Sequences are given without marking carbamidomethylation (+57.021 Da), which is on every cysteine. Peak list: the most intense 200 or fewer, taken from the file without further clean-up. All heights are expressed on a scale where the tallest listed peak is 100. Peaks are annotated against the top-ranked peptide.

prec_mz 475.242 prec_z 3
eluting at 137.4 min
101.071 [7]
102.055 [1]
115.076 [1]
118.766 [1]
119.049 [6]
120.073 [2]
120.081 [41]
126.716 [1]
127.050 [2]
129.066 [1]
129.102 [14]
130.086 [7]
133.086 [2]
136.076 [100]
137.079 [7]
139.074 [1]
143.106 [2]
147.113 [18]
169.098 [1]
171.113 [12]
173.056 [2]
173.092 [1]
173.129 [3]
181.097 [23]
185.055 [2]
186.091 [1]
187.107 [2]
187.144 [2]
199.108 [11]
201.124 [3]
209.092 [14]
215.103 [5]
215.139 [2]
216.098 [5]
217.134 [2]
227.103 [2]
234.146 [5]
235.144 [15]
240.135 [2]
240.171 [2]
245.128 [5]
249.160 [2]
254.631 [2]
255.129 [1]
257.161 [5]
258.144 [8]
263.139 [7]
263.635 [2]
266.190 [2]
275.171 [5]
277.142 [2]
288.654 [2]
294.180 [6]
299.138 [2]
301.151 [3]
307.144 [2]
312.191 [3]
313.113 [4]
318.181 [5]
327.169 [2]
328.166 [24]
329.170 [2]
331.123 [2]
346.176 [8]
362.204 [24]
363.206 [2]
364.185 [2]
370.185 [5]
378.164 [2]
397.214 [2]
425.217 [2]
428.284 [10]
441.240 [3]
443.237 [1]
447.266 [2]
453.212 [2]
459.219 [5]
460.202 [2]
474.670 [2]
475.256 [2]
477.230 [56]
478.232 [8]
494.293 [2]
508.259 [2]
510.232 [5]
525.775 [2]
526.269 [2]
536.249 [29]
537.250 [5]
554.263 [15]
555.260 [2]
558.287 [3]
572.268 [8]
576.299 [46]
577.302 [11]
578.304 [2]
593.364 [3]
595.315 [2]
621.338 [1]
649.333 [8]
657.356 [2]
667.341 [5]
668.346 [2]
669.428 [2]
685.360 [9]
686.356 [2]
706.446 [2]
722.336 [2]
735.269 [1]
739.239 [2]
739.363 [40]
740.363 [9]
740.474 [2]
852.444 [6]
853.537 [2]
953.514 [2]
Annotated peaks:
- immonium Y, 136.076
- y4, 477.230
- y5, 576.299
- immonium F, 120.081
- y6, 739.363
- y3, 362.204
- y1, 147.113
- b5-H2O, 554.263
- internal YV-CO, 235.144
- y1-H2O, 129.102
- b2-H2O, 209.092
- a2, 199.108
- y5+i, 577.302
- b6, 685.360
- y6+i, 740.363
- y4+i, 478.232
- a3, 346.176
- y2-NH3, 258.144
- b5, 572.268
- immonium Q, 101.071
- immonium Y+i, 137.079
- y1-NH3, 130.086
- internal YV, 263.139
- internal PTI-H2O, 294.180
- y7, 852.444
- internal PF, 245.128
- y4-H2O, 459.219
- y2, 275.171
- y2-H2O, 257.161
- y6(2+), 370.185
- internal VD, 215.103
- internal SQ, 216.098
- b6-H2O, 667.341
- internal DSQ-H2O, 313.113
- internal PTI, 312.191
- y5-H2O, 558.287
- y9(2+), 525.775
- b6-H2O+i, 668.346
- y5(2+), 288.654
- internal YVD, 378.164
- internal DSQ, 331.123
- y4-NH3, 460.202
- y5+2i, 578.304
- internal PTIY, 475.256
- internal TI, 215.139
- internal VD-CO, 187.107
- b4-H2O, 453.212
- y3+i, 363.206
- y6-NH3, 722.336
- internal TI-CO, 187.144
- internal PF-CO, 217.134
- b2, 227.103
- y3-NH3(2+), 173.092
- a1, 102.055
Interpretation: EPFPTIYVDSQK 99%
Modified residues: none; Formula: C66H98N14O21; Calculated monoisotopic mass: 1422.7031 Da; Share of listed intensity explained: 72%; Source protein: Asparagine--tRNA ligase, cytoplasmic (NARS1, O43776); Residues: 39-50; Measured neutral mass: 1422.704 Da

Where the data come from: This one is from Homo sapiens. Experimental condition: material: colorectal tissue, microdissected cells (FFPE); clinical group: cancer. Digestion enzyme: trypsin. Fragmentation mode: HCD.